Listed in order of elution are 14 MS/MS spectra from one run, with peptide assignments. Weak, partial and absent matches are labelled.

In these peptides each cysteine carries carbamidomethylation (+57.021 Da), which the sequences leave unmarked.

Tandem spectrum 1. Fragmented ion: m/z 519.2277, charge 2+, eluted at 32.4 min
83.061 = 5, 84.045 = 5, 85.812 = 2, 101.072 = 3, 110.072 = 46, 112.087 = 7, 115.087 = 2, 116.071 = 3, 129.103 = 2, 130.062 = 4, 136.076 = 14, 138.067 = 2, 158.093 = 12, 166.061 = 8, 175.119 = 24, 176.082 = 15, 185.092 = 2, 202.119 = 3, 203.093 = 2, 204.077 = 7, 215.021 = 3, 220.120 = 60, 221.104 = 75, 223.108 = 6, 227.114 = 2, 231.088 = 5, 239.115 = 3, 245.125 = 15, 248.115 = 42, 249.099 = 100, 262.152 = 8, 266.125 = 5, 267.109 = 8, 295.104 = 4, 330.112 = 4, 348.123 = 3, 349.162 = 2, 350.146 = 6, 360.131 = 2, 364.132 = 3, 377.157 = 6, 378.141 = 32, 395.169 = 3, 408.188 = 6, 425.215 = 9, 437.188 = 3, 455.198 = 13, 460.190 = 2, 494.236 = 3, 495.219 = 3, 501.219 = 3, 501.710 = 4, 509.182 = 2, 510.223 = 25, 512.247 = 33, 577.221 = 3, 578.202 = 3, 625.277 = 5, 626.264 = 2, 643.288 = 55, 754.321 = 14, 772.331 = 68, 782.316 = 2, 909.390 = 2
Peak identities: 84.045 [immonium E-H2O], 101.072 [a(1)], 110.072 [immonium H], 112.087 [immonium R-NH3], 136.076 [immonium Y], 158.093 [y(1)-NH3], 175.119 [y(1)], 239.115 [internal HE-CO], 245.125 [y(2)-NH3], 248.115 [b(2)-H2O], 249.099 [b(2)-NH3], 262.152 [y(2)], 266.125 [b(2)], 267.109 [internal HE], 330.112 [internal EMS-H2O], 348.123 [internal EMS], 377.157 [b(3)-H2O], 378.141 [b(3)-NH3], 395.169 [b(3)], 408.188 [y(3)-NH3], 425.215 [y(3)], 455.198 [y(7)²⁺], 494.236 [y(4)-H2O], 495.219 [y(4)-NH3], 509.182 [b(4)-NH3], 510.223 [parent-H2O²⁺], 512.247 [y(4)], 625.277 [y(5)-H2O], 626.264 [y(5)-NH3], 643.288 [y(5)], 754.321 [y(6)-H2O], 772.331 [y(6)], 909.390 [y(7)]
Putative peptide: QHEMSYSR [secure, 99%]
Elemental formula: C42H64N14O15S
Calculated monoisotopic mass: 1036.4396 Da
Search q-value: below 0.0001
From protein: Large ribosomal subunit protein bL20 (rplT, P66107)

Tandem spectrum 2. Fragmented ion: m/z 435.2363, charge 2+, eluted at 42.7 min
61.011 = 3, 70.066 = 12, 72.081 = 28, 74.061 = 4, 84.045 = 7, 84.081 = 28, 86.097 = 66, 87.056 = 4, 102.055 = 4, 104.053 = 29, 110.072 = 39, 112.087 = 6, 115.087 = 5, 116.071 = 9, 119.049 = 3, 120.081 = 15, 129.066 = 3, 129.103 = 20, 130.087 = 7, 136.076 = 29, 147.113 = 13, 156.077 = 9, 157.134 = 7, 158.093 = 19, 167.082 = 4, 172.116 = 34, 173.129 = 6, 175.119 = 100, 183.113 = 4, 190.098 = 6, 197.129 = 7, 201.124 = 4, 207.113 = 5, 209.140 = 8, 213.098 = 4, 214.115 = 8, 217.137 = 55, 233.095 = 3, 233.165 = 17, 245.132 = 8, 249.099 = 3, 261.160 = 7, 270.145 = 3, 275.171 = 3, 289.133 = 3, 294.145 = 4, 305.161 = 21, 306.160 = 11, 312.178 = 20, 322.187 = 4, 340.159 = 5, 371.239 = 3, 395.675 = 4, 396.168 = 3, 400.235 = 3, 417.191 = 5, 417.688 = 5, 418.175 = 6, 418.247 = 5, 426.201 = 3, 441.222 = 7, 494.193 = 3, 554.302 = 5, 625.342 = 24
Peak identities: 84.045 [immonium E-H2O], 86.097 [immonium L/I], 102.055 [immonium E], 104.053 [immonium M], 110.072 [immonium H], 112.087 [immonium R-NH3], 158.093 [y(1)-NH3], 175.119 [y(1)], 217.137 [a(2)], 245.132 [b(2)], 312.178 [y(2)], 441.222 [y(3)], 554.302 [y(4)], 625.342 [y(5)]
Putative peptide: MIAIEHR [secure, 98%]
Elemental formula: C37H64N12O10S
Calculated monoisotopic mass: 868.4589 Da
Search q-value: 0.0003

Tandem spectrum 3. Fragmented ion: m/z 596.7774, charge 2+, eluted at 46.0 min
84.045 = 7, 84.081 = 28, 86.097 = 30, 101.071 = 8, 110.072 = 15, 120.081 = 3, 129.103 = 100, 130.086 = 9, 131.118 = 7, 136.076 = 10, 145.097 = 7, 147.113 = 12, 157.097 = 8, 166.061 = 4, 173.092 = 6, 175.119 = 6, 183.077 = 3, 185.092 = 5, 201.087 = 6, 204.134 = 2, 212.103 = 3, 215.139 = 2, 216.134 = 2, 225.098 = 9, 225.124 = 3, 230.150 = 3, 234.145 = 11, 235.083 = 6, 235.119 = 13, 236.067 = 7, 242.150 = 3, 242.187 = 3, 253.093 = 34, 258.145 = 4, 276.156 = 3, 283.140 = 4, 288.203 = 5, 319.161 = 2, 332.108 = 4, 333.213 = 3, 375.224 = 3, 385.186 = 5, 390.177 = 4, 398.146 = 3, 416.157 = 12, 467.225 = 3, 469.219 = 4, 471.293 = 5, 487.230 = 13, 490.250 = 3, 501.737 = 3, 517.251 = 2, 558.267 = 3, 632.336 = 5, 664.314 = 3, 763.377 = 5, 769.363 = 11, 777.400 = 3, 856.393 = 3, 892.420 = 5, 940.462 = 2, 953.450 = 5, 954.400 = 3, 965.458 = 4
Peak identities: 84.081 [immonium K-NH3], 86.097 [immonium L/I], 110.072 [immonium H], 129.103 [y(1)-H2O], 130.086 [y(1)-NH3], 136.076 [immonium Y], 147.113 [y(1)], 216.134 [y(2)-H2O], 225.098 [a(2)], 234.145 [y(2)], 235.083 [b(2)-H2O], 253.093 [b(2)], 332.108 [internal TDD], 333.213 [y(3)], 398.146 [b(3)-H2O], 416.157 [b(3)], 664.314 [y(6)], 777.400 [y(7)], 940.462 [y(8)]
Putative peptide: DHYLTDDVSK [uncertain, 50%]; alternatively DHYITDDVSK [uncertain, 50%]
These differ only by I and L, which have the same mass.

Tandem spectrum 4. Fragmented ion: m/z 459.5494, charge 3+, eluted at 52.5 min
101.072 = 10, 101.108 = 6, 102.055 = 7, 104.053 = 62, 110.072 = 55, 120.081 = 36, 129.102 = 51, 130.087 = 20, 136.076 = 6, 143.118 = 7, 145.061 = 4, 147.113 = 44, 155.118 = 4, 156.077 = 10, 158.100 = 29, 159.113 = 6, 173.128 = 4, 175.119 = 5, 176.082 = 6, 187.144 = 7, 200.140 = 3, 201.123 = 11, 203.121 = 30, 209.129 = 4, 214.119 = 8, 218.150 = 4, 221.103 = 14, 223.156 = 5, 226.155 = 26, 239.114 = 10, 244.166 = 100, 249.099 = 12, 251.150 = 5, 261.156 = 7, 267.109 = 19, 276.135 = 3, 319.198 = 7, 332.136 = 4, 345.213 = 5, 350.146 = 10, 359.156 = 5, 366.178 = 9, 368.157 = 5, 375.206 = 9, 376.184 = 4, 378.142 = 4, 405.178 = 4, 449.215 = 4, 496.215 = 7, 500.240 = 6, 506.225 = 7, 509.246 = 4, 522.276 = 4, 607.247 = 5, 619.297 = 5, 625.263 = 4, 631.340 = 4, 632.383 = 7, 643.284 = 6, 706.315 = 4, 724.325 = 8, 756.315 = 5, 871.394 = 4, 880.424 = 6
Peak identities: 101.072 [immonium Q], 101.108 [immonium K], 102.055 [immonium E], 104.053 [immonium M], 110.072 [immonium H], 120.081 [immonium F], 129.102 [y(1)-H2O], 130.087 [y(1)-NH3], 147.113 [y(1)], 203.121 [a(2)], 221.103 [internal HT-H2O], 226.155 [y(2)-H2O], 239.114 [internal HT], 244.166 [y(2)], 249.099 [internal EH-H2O], 267.109 [internal EH], 276.135 [internal QF], 350.146 [internal EHT-H2O], 359.156 [internal TEQ], 366.178 [internal VEH], 368.157 [internal EHT], 375.206 [y(3)], 405.178 [internal EQF], 496.215 [internal HTEQ], 500.240 [y(8)-H2O²⁺], 506.225 [internal TEQF], 509.246 [y(8)²⁺], 522.276 [y(4)], 880.424 [y(7)]
Putative peptide: MVEHTEQFMPK [secure, 99%]
Elemental formula: C60H93N15O18S2
Calculated monoisotopic mass: 1375.6264 Da
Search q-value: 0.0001
From protein: Queuine tRNA-ribosyltransferase (tgt, P66904)

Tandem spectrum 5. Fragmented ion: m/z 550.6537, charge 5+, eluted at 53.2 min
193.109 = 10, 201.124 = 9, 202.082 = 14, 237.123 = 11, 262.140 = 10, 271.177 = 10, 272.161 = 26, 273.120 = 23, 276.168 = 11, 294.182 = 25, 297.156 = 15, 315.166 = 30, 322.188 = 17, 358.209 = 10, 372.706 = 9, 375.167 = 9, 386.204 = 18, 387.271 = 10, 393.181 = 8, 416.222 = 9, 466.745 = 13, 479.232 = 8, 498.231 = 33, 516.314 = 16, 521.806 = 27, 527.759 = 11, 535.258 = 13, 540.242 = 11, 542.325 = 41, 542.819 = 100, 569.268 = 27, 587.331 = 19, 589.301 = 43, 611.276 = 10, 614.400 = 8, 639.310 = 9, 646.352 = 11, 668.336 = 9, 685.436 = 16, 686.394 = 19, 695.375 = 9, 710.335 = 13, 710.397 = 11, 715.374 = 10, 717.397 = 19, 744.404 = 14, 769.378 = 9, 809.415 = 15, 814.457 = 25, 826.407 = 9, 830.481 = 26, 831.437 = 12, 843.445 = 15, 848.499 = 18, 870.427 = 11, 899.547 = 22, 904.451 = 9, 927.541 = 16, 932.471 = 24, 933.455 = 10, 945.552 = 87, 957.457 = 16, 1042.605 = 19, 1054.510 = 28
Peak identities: 387.271 [y(3)], 479.232 [y(8)²⁺], 498.231 [b(4)], 516.314 [y(4)], 527.759 [y(9)²⁺], 535.258 [b(9)²⁺], 569.268 [b(5)], 668.336 [b(6)], 710.397 [y(6)], 769.378 [b(7)], 870.427 [y(7)], 957.457 [y(8)], 1054.510 [y(9)]
Putative peptide: RPEDAVTYHMPTHCPSCGHELVR [secure, 99%]
Elemental formula: C115H177N37O36S3
Calculated monoisotopic mass: 2748.2319 Da
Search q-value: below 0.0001
Likely also present: RPYAVVQLR (2+), giving 587.331 [b(5)], 614.400 [y(5)], 685.436 [y(6)], 686.394 [b(6)], 814.457 [b(7)], 848.499 [y(7)], 927.541 [b(8)], 945.552 [y(8)]

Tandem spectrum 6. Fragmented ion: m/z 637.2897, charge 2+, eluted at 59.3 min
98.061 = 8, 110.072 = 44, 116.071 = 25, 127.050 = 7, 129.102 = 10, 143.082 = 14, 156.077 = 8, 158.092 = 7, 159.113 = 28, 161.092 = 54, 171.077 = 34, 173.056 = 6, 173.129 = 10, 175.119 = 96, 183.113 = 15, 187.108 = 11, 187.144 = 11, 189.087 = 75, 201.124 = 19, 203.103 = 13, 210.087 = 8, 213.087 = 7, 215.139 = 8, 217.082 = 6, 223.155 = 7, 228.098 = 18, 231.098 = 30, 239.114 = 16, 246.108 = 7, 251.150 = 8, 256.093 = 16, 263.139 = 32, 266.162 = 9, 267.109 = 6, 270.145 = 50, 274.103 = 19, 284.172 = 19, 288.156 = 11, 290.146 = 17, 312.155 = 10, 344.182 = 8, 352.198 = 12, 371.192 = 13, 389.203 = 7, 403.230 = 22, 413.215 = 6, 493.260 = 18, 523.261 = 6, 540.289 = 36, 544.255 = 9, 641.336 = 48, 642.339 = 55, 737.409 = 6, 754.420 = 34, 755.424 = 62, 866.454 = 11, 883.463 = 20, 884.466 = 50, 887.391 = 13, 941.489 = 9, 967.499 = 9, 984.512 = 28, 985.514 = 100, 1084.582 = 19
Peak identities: 110.072 [immonium H], 129.102 [y(1)-H2O], 173.056 [b(2)], 246.108 [a(3)], 256.093 [b(3)-H2O], 266.162 [y(2)-H2O], 274.103 [b(3)], 284.172 [y(2)], 413.215 [y(3)], 544.255 [y(4)], 887.391 [y(7)]
Putative peptide: DGTLDEVMEHK [probable, 90%]
Elemental formula: C52H84N14O21S
Calculated monoisotopic mass: 1272.5656 Da
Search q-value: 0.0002
Likely also present: TSVTELTHLDR (2+), giving 175.119 [y(1)], 189.087 [b(2)], 288.156 [b(3)], 290.146 [y(2)], 389.203 [b(4)], 403.230 [y(3)], 540.289 [y(4)], 641.336 [y(5)], 754.420 [y(6)], 883.463 [y(7)], 984.512 [y(8)]

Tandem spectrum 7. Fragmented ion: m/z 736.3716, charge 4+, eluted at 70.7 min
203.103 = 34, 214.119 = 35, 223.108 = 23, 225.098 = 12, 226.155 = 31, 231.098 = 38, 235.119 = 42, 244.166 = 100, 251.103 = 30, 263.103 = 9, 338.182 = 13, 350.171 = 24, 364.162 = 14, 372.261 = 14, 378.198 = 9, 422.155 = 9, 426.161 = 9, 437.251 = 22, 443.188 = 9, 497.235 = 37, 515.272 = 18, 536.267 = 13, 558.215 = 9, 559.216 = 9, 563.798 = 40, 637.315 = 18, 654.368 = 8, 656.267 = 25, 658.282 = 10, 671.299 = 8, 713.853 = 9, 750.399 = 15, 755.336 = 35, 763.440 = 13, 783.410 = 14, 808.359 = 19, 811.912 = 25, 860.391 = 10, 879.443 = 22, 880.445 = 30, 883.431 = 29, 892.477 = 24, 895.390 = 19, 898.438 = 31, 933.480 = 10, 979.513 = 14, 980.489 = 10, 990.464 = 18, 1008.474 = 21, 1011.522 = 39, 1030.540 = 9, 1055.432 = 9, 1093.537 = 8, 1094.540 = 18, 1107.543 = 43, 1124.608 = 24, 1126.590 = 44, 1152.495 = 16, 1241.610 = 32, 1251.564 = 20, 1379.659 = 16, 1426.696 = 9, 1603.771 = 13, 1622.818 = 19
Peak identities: 214.119 [b(2)], 226.155 [y(2)-H2O], 244.166 [y(2)], 338.182 [internal IHS], 364.162 [internal PHE], 372.261 [y(3)], 422.155 [internal EYE], 426.161 [b(5)-NH3], 437.251 [internal HSIV], 443.188 [b(5)], 497.235 [internal PVGQD], 515.272 [y(8)²⁺], 559.216 [internal HEYE], 563.798 [y(9)²⁺], 656.267 [internal PHEYE], 713.853 [y(12)²⁺], 755.336 [internal PHEYEV], 763.440 [y(6)], 811.912 [y(14)²⁺], 892.477 [y(7)], 1011.522 [y(8)-H2O], 1126.590 [y(9)], 1241.610 [y(10)], 1426.696 [y(12)], 1622.818 [y(14)]
Putative peptide: NVGGDNVDIHSIVPVGQDPHEYEVKPK [probable, 90%]
Elemental formula: C129H200N36O43
Calculated monoisotopic mass: 2941.4570 Da
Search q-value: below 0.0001
Likely also present: TEFDVELTSAGSSK (2+), giving 231.098 [b(2)], 378.198 [y(4)], 536.267 [y(6)], 637.315 [y(7)], 750.399 [y(8)], 879.443 [y(9)], 1093.537 [y(11)]

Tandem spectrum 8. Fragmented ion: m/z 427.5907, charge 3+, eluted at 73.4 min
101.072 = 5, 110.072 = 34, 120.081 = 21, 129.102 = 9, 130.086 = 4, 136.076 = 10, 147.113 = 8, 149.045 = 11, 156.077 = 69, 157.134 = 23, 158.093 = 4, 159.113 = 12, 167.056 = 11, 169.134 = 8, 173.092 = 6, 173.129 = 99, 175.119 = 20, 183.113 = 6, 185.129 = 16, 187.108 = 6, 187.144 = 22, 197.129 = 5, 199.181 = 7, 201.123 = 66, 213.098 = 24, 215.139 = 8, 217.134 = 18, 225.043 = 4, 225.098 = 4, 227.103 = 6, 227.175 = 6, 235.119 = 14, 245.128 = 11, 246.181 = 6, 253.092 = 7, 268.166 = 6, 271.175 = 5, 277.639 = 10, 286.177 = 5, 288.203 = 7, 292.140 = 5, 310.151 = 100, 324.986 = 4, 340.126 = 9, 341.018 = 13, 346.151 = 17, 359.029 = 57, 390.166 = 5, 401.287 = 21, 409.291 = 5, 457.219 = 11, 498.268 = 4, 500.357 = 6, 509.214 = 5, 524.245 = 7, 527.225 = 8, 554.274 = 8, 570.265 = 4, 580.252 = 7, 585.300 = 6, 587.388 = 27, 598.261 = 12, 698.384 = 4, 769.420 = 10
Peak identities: 110.072 [immonium H], 129.102 [y(1)-H2O], 130.086 [y(1)-NH3], 147.113 [y(1)], 157.134 [a(2)], 185.129 [b(2)], 246.181 [y(2)], 498.268 [y(4)], 585.300 [y(5)], 698.384 [y(6)], 769.420 [y(7)]
Putative peptide: IALTIALSHDVK [probable, 90%]
Elemental formula: C58H101N15O17
Calculated monoisotopic mass: 1279.7500 Da
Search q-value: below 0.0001
Likely also present: HPEYAVSVLLR (3+), giving 175.119 [y(1)], 235.119 [b(2)], 288.203 [y(2)], 401.287 [y(3)], 500.357 [y(4)], 527.225 [b(4)], 587.388 [y(5)], 598.261 [b(5)]

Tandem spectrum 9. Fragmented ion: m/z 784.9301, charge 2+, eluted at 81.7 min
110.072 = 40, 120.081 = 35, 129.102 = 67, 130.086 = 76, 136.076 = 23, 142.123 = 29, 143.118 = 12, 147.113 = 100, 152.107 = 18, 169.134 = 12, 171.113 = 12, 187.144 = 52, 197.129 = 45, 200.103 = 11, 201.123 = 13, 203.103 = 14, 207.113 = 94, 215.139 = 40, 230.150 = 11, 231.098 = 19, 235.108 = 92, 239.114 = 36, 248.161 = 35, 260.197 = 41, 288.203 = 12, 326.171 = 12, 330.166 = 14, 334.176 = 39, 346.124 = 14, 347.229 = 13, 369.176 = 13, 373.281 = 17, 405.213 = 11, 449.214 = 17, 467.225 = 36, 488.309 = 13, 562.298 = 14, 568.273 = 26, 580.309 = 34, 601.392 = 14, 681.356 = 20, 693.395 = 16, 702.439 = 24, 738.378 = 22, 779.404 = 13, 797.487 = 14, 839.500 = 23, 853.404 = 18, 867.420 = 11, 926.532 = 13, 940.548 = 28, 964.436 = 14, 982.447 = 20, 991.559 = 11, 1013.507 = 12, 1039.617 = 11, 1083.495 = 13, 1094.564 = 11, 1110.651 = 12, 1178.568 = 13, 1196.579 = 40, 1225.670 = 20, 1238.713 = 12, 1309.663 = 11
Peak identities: 110.072 [immonium H], 129.102 [y(1)-H2O], 130.086 [y(1)-NH3], 147.113 [y(1)], 187.144 [a(2)], 197.129 [b(2)-H2O], 215.139 [b(2)], 260.197 [y(2)], 326.171 [b(3)-H2O], 330.166 [internal TLD], 346.124 [internal TED], 373.281 [y(3)], 467.225 [internal HTLD], 488.309 [y(4)], 601.392 [y(5)], 702.439 [y(6)], 839.500 [y(7)], 867.420 [b(8)], 940.548 [y(8)], 1110.651 [y(10)], 1178.568 [b(11)-H2O], 1196.579 [b(11)], 1225.670 [y(11)], 1309.663 [b(12)]
Putative peptide: LTEDGLTHTLDIIK [secure, 99%]
Elemental formula: C69H117N17O24
Calculated monoisotopic mass: 1567.8457 Da
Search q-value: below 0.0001

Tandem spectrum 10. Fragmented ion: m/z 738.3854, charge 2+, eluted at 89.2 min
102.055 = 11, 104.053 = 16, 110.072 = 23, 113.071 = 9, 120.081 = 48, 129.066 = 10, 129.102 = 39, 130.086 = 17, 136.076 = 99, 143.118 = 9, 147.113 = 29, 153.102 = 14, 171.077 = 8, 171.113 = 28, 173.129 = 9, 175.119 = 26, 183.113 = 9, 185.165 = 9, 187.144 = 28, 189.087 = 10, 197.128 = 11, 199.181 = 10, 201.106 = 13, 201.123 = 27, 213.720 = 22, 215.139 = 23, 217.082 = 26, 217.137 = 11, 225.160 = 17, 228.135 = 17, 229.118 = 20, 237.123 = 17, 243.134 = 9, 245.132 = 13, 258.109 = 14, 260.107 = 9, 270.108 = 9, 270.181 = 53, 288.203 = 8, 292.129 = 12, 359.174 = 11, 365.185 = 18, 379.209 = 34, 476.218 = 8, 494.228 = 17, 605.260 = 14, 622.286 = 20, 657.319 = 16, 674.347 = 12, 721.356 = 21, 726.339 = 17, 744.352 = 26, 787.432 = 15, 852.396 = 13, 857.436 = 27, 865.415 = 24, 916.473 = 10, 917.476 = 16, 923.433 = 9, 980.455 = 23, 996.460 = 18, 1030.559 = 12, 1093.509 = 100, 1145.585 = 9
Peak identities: 104.053 [immonium M], 120.081 [immonium F], 143.118 [a(2)], 153.102 [b(2)-H2O], 171.113 [b(2)], 175.119 [y(1)], 270.181 [b(3)], 379.209 [y(3)], 476.218 [internal VNDF], 865.415 [y(8)], 996.460 [y(9)], 1093.509 [y(10)]
Putative peptide: LGVIPMGTVNDFGR [secure, 99%]
Elemental formula: C65H106N18O19S
Calculated monoisotopic mass: 1474.7602 Da
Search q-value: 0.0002
From protein: Diacylglycerol kinase (dagK, Q99SY8)

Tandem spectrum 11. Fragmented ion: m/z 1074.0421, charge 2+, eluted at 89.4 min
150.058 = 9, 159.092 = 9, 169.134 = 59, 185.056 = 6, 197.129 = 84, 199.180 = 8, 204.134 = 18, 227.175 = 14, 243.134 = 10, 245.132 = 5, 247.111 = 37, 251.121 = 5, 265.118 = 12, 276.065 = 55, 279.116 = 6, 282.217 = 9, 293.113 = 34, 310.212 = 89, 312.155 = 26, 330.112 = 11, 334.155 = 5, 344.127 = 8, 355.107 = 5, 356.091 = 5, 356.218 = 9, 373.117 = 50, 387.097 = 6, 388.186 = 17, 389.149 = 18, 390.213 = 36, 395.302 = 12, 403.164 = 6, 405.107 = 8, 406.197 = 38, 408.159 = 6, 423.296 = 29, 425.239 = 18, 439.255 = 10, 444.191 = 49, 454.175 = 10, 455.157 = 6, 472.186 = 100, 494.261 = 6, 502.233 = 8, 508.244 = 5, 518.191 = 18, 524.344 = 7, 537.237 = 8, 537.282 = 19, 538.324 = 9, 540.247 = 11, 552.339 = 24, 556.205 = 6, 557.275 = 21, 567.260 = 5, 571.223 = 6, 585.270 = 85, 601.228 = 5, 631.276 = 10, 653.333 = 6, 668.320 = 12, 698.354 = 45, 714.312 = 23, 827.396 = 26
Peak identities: 653.333 [y(12)-H2O²⁺]
Putative peptide: LSDGSGVAHFAEGIEVGQVFK [uncertain, 60%]; alternatively other [uncertain, 40%]

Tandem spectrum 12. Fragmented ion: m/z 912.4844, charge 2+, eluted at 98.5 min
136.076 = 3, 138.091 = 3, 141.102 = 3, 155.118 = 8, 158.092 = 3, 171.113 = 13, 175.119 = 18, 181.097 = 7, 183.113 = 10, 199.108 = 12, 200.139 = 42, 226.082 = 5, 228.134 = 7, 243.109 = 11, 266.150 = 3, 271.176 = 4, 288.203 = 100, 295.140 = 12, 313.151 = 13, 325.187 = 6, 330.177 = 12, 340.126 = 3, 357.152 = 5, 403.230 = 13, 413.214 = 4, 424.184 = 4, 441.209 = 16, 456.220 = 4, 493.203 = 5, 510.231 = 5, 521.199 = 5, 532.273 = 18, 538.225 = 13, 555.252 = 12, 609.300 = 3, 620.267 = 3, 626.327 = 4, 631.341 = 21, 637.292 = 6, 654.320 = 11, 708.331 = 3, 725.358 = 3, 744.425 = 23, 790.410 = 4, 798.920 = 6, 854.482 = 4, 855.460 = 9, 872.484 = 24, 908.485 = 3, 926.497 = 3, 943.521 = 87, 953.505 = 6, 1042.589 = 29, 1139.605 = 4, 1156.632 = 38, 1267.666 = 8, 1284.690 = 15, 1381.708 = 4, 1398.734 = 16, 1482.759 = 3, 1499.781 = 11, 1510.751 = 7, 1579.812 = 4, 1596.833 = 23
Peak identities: 158.092 [y(1)-NH3], 171.113 [internal VA], 175.119 [y(1)], 181.097 [internal PT-H2O], 199.108 [internal PT], 200.139 [a(2)], 228.134 [b(2)], 243.109 [internal NQ], 271.176 [y(2)-NH3], 288.203 [y(2)], 295.140 [internal PTN-H2O], 313.151 [internal PTN], 325.187 [b(3)], 357.152 [internal NQN], 403.230 [y(3)], 413.214 [internal QNVA], 441.209 [internal PTNQ], 456.220 [internal NQNV], 532.273 [y(4)], 555.252 [internal PTNQN], 631.341 [y(5)], 654.320 [internal PTNQNV], 744.425 [y(6)], 790.410 [y(14)-NH3²⁺], 798.920 [y(14)²⁺], 855.460 [y(15)²⁺], 872.484 [y(7)], 926.497 [y(8)-NH3], 943.521 [y(8)], 1042.589 [y(9)], 1139.605 [y(10)-NH3], 1156.632 [y(10)], 1267.666 [y(11)-NH3], 1284.690 [y(11)], 1381.708 [y(12)-NH3], 1398.734 [y(12)], 1482.759 [y(13)-NH3], 1499.781 [y(13)], 1579.812 [y(14)-NH3], 1596.833 [y(14)]
Putative peptide: NLPTNQNVAQLVEDLR [secure, 99%]
Elemental formula: C77H130N24O27
Calculated monoisotopic mass: 1822.9537 Da
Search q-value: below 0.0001
From protein: Uncharacterized protein SAV0385 (SAV0385, P60854)

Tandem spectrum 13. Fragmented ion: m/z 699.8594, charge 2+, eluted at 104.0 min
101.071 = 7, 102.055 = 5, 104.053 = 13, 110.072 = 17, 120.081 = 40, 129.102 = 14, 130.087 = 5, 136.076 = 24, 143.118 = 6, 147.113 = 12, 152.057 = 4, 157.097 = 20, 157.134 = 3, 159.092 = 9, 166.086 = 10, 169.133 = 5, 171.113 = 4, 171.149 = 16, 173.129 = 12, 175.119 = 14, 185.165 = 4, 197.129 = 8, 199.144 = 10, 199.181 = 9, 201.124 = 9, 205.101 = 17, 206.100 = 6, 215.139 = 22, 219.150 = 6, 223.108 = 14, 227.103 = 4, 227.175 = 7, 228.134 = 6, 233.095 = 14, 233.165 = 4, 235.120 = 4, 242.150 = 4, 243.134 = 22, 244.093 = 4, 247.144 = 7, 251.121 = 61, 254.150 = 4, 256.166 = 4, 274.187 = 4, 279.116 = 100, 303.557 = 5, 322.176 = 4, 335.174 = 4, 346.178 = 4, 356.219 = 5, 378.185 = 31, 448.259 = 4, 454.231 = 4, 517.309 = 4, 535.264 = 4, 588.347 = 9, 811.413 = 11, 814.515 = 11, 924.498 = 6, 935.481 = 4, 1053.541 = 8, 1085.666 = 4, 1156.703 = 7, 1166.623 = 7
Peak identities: 102.055 [immonium E], 104.053 [immonium M], 136.076 [immonium Y], 175.119 [y(1)], 205.101 [a(2)], 233.095 [b(2)], 346.178 [b(3)], 535.264 [y(5)], 811.413 [y(7)], 924.498 [y(8)], 1053.541 [y(9)], 1166.623 [y(10)]
Putative peptide: TMLELLYATGMR [secure, 99%]
Elemental formula: C61H103N15O18S2
Calculated monoisotopic mass: 1397.7047 Da
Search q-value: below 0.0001
Likely also present: IEAGTLLIAGAITR (2+), giving 243.134 [b(2)], 517.309 [y(5)], 588.347 [y(6)], 814.515 [y(8)], 1085.666 [y(11)], 1156.703 [y(12)]

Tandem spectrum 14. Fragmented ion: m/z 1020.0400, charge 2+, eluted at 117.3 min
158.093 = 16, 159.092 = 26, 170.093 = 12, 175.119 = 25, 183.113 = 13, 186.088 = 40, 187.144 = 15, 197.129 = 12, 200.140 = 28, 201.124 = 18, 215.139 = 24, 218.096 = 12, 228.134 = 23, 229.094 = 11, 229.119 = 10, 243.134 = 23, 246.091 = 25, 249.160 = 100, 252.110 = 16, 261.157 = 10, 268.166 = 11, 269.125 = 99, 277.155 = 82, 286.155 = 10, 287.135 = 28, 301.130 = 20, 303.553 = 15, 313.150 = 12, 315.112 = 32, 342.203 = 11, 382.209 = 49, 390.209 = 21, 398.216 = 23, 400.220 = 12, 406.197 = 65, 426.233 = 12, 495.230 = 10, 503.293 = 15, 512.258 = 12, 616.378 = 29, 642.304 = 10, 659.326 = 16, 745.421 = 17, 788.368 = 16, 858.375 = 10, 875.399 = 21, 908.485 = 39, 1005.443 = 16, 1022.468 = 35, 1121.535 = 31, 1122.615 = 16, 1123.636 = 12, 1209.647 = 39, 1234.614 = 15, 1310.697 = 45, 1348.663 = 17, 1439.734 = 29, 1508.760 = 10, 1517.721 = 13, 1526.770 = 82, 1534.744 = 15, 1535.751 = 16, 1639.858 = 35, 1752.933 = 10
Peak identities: 158.093 [a(2)], 175.119 [y(1)], 183.113 [internal LS-H2O], 186.088 [b(2)], 187.144 [internal TL-CO], 197.129 [internal TL-H2O], 201.124 [internal LS], 215.139 [internal TL], 243.134 [internal EL], 269.125 [b(3)-H2O], 287.135 [b(3)], 382.209 [b(4)-H2O], 390.209 [y(3)], 400.220 [b(4)], 503.293 [y(4)], 616.378 [y(5)], 745.421 [y(6)], 908.485 [y(7)], 1122.615 [y(9)], 1209.647 [y(10)], 1310.697 [y(11)], 1439.734 [y(12)], 1508.760 [y(13)-H2O], 1526.770 [y(13)], 1639.858 [y(14)], 1752.933 [y(15)]
Putative peptide: NATLLSETSTIYELITNR [secure, 99%]
Elemental formula: C88H147N23O32
Calculated monoisotopic mass: 2038.0582 Da
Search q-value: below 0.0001
From protein: 2-succinyl-5-enolpyruvyl-6-hydroxy-3-cyclohexene-1-carboxylate synthase (menD, Q99V50)
Likely also present: YLEVWNLVFSEFNHNK (2+), giving 261.157 [y(2)], 277.155 [b(2)], 398.216 [y(3)], 406.197 [b(3)], 512.258 [y(4)], 659.326 [y(5)], 788.368 [y(6)], 875.399 [y(7)], 1022.468 [y(8)], 1121.535 [y(9)], 1348.663 [y(11)], 1534.744 [y(12)]

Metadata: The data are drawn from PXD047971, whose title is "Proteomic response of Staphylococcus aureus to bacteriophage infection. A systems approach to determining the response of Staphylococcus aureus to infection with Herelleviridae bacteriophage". The sample comes from Staphylococcus aureus. Sample details: strain: SA191REV (sequence type 239); material: cells; medium: LB. Protease for the digest: trypsin. The instrument used was Q Exactive HF.